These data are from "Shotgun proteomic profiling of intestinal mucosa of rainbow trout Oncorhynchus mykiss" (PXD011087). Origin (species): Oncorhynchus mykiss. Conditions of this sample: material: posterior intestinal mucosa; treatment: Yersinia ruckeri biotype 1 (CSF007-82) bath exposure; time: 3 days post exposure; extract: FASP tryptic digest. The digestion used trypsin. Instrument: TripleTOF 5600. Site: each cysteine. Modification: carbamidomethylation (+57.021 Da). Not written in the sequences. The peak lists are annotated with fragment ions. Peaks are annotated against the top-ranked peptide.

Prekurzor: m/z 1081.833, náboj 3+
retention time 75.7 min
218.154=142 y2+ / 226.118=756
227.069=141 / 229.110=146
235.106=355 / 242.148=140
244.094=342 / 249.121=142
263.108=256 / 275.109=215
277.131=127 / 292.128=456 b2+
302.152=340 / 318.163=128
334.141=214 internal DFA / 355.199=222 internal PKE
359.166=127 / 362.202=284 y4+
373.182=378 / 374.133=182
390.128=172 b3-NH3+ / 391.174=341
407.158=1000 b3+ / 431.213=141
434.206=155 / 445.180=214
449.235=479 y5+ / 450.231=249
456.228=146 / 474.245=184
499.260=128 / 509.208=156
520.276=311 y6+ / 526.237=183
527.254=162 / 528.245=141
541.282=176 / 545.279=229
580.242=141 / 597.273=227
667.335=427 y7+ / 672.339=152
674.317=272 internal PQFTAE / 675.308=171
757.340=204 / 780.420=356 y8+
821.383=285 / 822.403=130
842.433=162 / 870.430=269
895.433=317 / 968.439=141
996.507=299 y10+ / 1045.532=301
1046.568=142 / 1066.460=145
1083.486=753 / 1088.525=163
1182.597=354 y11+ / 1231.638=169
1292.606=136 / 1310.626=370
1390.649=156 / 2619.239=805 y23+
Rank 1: YQDFAPQFTAEFFDPKEWTDIFASSGAK
Probability correct: 90%
Chemical formula: C153H207N33O46 | Share of listed intensity explained: 35%